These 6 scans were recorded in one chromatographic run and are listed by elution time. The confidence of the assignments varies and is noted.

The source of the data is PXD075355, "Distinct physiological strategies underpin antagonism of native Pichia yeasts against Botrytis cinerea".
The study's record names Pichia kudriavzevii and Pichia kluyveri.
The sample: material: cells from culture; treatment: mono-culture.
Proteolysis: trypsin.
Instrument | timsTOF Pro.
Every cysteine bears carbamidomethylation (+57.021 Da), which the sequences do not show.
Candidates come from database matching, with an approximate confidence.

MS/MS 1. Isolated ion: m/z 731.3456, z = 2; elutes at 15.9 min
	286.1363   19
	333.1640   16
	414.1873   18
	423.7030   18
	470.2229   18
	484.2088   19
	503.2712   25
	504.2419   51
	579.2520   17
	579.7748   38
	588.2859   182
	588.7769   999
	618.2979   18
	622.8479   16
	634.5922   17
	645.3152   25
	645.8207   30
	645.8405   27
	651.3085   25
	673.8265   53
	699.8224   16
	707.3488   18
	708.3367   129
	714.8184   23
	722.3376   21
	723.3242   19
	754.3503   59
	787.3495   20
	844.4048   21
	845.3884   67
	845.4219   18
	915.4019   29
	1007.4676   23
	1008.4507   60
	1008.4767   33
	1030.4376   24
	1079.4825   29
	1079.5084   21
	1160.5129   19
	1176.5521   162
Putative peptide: DGIPAYHGFGGQN(+0.98)K (60%); DGIPAYHGFGGQ(+0.98)NK (35%)
Annotated peaks (first sequence): 286.1363 b3, 504.2419 y5, 588.7769 y11^2, 645.3152 y12^2, 645.8207 y12^2 13C, 651.3085 y6, 673.8265 y13^2, 708.3367 y7, 722.3376 prec-18^2, 754.3503 b7, 845.3884 y8, 1008.4507 y9, 1079.4825 y10, 1176.5521 y11

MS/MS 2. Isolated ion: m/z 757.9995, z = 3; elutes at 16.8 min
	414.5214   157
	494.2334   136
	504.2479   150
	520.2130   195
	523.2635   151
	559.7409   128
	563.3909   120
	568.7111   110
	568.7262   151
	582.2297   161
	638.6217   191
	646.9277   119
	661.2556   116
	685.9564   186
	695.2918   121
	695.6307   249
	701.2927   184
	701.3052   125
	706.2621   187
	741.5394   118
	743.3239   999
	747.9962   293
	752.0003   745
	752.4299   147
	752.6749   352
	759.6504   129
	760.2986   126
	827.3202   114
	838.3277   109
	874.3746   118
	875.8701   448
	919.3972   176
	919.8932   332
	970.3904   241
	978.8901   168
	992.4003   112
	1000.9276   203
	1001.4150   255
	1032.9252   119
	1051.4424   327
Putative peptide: GLTYSPYNSDGTCKDLESVK with a calcium ion in place of two protons (+37.947 Da) (unlocalised) (40%); anything else (60%)
Annotated peaks: 504.2479 b5-18, 701.2927 y18^3, 752.0003 prec-18^3, 875.8701 y15^2, 970.3904 b17^2, 992.4003 y17-17^2, 1000.9276 y17^2, 1051.4424 y18^2

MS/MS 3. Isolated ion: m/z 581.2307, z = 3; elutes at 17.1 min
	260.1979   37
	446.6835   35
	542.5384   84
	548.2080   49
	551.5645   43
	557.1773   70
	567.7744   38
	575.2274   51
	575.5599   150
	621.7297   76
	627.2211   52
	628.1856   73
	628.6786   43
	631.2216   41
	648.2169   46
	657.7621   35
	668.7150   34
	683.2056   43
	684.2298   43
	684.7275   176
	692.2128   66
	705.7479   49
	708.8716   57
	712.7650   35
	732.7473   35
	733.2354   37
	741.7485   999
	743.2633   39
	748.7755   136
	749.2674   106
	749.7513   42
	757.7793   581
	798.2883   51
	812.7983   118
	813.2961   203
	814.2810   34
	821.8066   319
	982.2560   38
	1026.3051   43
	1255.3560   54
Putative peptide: unassigned

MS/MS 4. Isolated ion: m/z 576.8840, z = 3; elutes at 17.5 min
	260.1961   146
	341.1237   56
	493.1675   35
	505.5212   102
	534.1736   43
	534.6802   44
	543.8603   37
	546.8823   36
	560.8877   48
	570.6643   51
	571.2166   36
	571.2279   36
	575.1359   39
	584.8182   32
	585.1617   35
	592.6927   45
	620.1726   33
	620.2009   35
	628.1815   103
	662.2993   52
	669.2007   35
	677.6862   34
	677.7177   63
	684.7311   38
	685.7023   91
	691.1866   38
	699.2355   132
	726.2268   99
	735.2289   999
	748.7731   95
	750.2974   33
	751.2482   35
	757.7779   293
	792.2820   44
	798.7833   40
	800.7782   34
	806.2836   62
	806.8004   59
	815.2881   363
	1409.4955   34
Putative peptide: VDSADYFACGDDDIK plus a calcium ion in place of two protons (+37.947 Da), site not determined (40%); anything else (60%)
Annotated peaks: 260.1961 y2, 505.5212 y13^3, 543.8603 y14^3, 571.2166 prec-17^3, 662.2993 y6, 748.7731 y13-18^2, 757.7779 y13^2, 806.2836 y14-18^2, 815.2881 y14^2, 1409.4955 y12-18

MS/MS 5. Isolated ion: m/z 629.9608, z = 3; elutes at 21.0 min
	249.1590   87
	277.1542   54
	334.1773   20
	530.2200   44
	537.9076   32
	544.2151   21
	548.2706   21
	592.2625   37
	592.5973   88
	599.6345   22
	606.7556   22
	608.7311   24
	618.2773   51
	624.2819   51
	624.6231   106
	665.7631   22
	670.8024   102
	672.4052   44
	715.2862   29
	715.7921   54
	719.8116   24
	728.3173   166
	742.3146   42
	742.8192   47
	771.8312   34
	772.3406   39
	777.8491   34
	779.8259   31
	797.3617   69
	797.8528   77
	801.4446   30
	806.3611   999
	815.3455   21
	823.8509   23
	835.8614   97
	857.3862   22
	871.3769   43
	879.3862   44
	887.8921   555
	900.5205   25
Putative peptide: no peptide assigned

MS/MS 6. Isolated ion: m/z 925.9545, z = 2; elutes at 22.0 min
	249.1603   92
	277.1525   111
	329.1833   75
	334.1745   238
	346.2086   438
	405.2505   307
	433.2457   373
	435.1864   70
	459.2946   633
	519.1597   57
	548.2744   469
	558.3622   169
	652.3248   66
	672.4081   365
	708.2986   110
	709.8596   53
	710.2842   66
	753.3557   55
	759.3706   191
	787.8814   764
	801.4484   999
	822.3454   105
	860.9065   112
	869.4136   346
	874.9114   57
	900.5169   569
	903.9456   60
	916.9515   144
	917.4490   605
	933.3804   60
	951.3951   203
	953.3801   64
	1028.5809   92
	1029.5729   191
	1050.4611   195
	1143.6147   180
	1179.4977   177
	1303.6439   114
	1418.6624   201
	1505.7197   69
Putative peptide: LYGVDCNQ(+0.98)VENVLQAK (65%); LYGVDCN(+0.98)QVENVLQAK (30%)
Annotated peaks (first sequence): 249.1603 a2, 277.1525 b2, 329.1833 y3-17, 334.1745 b3, 346.2086 y3, 405.2505 a4, 433.2457 b4, 435.1864 int. YGVD, 459.2946 y4, 548.2744 b5, 558.3622 y5, 652.3248 y11^2, 672.4081 y6, 708.2986 b6, 759.3706 y13^2, 787.8814 y14^2, 801.4484 y7, 822.3454 b7, 860.9065 y15-17^2, 869.4136 y15^2, 900.5169 y8, 916.9515 prec-18^2, 917.4490 prec-17^2, 933.3804 b8-18, 951.3951 b8, 1029.5729 y9, 1050.4611 b9, 1143.6147 y10, 1179.4977 b10, 1303.6439 y11, 1418.6624 y12, 1505.7197 b13